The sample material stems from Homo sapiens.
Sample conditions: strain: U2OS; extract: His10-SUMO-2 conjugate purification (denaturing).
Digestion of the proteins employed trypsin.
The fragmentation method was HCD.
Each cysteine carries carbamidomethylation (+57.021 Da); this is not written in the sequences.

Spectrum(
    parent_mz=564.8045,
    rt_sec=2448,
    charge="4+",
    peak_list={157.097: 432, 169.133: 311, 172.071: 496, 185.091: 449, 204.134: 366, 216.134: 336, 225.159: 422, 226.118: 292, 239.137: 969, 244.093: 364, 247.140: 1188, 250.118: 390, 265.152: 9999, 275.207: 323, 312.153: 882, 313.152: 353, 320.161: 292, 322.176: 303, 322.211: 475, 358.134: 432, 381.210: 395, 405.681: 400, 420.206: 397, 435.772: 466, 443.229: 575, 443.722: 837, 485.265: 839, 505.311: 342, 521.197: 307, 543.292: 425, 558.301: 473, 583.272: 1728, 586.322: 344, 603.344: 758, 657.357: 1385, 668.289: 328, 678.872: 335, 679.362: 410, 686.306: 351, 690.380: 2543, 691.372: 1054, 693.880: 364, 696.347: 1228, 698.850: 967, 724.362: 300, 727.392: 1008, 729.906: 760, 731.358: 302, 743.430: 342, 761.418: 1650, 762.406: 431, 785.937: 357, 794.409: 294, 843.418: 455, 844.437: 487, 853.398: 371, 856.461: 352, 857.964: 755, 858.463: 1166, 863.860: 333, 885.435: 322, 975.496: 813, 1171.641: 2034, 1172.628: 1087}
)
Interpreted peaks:
- y6, 690.380
- y11, 1171.641
- y7, 761.418
- y17(2+)+i, 858.463
- y21(3+), 691.372
- b15(2+), 698.850
- int(PVD), 312.153
- y9, 975.496
- y5, 603.344
- y17(2+), 857.964
- b2, 185.091
- a2, 157.097
- b12(2+), 543.292
- y7(2+), 381.210
- b10-NH3, 853.398
- y13(2+), 693.880
- y15(2+), 785.937
- b8, 686.306
- y11(2+), 586.322
- b8-H2O, 668.289
- y2, 275.207
Best match: SPSNGVGSLASKPVDVASDNVKK
Assignment confidence: 99%
Runners-up: none in contention
Theoretical neutral mass: 2255.1757 Da; Precursor error: +5.8 ppm; Matched intensity: 34%; Protein: Trimeric intracellular cation channel type B (TMEM38B, Q9NVV0); Protein positions: 262-284; Stretches of unproven order: S1-P2, S3-V6, G7-S8, L9-A10, S11-K12, P13-V14, D19-V21